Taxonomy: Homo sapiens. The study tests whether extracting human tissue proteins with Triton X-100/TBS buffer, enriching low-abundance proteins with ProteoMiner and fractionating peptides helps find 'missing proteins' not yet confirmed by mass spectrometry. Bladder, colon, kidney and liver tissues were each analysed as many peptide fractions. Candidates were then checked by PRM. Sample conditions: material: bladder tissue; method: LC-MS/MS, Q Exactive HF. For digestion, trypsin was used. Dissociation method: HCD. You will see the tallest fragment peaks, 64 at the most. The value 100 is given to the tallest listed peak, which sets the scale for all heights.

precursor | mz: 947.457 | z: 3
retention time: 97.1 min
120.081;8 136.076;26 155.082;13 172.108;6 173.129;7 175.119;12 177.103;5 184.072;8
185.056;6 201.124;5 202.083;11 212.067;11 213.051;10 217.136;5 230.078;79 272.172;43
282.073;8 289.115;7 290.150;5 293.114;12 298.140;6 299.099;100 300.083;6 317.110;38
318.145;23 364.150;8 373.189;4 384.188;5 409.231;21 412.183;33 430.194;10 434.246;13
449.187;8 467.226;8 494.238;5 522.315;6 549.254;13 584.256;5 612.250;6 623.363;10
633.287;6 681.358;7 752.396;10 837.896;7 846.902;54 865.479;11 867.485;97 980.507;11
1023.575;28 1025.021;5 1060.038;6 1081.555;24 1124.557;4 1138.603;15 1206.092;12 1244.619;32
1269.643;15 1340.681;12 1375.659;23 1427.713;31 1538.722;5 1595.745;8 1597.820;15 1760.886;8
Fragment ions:
299.099  b3-H2O
867.485  y7
230.078  b2
272.172  y2
317.110  b3
412.183  b4-H2O
1427.713  y13
1023.575  y9
136.076  immonium Y
409.231  y3
1138.603  y10
1269.643  y11
1597.820  y15
434.246  y7++
175.119  y1
293.114  int(YE)
1206.092  y22++
1340.681  y12
202.083  a2
212.067  b2-H2O
213.051  b2-NH3
623.363  y5
430.194  b4
120.081  immonium F
1760.886  y16
364.150  int(YEA)
173.129  int(SI-CO)
289.115  a3
300.083  b3-NH3
522.315  y4
1060.038  y20++
201.124  int(SI)
1124.557  y21++
Match: NDSIYEASSLYGISAMDGVPFTLHPR
How sure: very strong
Theoretical neutral mass: 2839.3487 Da
Matched intensity: 68%
Protein: Multivesicular body subunit 12A (MVB12A, Q96EY5)
Protein positions: 200-225
Measured neutral mass: 2839.349 Da
Order taken from the database: N1-D2, A7-L10, G12-I13, G18-V19, P20-F21